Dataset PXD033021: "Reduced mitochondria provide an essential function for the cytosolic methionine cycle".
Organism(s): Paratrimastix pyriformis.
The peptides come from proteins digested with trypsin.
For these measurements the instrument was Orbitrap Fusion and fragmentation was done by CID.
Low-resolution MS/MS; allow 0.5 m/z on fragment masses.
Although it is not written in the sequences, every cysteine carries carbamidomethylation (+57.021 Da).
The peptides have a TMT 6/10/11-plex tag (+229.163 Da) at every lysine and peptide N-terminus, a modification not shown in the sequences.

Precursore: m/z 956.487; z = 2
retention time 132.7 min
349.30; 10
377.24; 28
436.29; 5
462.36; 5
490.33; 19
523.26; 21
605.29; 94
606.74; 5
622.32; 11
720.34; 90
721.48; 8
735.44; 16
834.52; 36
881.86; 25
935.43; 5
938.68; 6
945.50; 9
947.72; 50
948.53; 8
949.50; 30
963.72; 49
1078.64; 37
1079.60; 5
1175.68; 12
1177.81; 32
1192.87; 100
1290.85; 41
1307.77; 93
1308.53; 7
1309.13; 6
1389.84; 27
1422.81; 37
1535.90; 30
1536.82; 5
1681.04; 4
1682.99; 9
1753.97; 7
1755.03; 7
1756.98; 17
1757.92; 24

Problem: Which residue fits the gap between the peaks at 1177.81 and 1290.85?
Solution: With a residue mass of 113.08, leucine or isoleucine (L/I) matches the gap of 113.04.

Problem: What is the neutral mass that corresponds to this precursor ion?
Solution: Neutral mass: 1910.959 Da; formula: (m/z − 1.00728) × 2.

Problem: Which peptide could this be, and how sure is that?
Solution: FIDDNDEVLVSGFGR 0.99

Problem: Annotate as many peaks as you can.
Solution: a1 (349.30), b1 (377.24), y4 (436.29), a2 (462.36), b2 (490.33), y5 (523.26), b3 (605.29), y6 (622.32), b4 (720.34), b4 M+1 (721.48), y7 (735.44), y8 or b5 (834.52), y9-18 (945.50), precursor-18^2 (947.72), b6 (949.50), y9 (963.72), y10 (1078.64), y10 M+1 (1079.60), y11-17 (1175.68), b8 (1177.81), y11 (1192.87), b9 (1290.85), y12 (1307.77), b10 (1389.84), y13 (1422.81), y14 (1535.90), y14 M+1 (1536.82), b13 (1681.04)

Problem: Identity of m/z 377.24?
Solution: For m/z 377.24, the assignment is b1: the first residue (F), charge 1+.